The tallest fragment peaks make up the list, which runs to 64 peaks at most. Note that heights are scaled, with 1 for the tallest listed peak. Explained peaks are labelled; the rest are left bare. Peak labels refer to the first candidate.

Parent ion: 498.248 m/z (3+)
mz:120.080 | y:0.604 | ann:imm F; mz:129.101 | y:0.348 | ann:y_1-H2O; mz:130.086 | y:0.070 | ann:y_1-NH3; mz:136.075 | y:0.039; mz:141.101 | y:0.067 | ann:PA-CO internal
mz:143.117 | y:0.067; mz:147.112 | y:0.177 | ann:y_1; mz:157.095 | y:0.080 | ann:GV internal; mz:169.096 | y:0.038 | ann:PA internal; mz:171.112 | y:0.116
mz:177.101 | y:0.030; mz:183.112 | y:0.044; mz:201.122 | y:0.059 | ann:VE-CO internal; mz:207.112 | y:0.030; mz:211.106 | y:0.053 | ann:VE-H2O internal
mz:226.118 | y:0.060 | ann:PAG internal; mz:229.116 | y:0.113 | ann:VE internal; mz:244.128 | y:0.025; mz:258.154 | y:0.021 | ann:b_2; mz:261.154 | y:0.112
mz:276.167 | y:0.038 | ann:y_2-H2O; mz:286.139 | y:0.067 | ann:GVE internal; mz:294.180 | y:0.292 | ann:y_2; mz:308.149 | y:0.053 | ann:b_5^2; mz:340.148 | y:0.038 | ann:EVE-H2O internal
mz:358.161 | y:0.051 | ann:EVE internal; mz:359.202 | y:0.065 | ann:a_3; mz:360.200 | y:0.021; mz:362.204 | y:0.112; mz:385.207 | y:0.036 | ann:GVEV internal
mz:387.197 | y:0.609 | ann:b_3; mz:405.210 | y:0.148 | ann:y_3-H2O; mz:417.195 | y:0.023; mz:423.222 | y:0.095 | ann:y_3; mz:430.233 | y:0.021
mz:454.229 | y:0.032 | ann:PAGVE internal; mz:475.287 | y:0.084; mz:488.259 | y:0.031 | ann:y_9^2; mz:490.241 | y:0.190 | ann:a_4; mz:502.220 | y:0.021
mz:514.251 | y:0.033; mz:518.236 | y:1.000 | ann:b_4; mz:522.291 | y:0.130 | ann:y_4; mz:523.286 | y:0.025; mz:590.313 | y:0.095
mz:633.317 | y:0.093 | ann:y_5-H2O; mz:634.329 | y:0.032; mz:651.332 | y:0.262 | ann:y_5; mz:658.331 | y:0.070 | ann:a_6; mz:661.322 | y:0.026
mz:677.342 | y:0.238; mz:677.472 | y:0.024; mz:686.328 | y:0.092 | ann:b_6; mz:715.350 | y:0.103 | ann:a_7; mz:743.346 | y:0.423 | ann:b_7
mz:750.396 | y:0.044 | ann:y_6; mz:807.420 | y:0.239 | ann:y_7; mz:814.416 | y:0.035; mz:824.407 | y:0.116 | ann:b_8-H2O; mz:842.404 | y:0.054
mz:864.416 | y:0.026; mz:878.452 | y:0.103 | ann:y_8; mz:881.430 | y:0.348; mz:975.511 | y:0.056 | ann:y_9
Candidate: RTEMPAGVEVEFK (good)
Mods: none
Chemical formula: C65H105N17O21S
Calculated monoisotopic mass: 1491.7392 Da
Intensity explained: 79%
Bonds covered: 11 of 12
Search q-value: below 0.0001

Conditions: The sample was digested using trypsin. The spectra come from Orbitrap Exploris 480, and fragmentation was by HCD.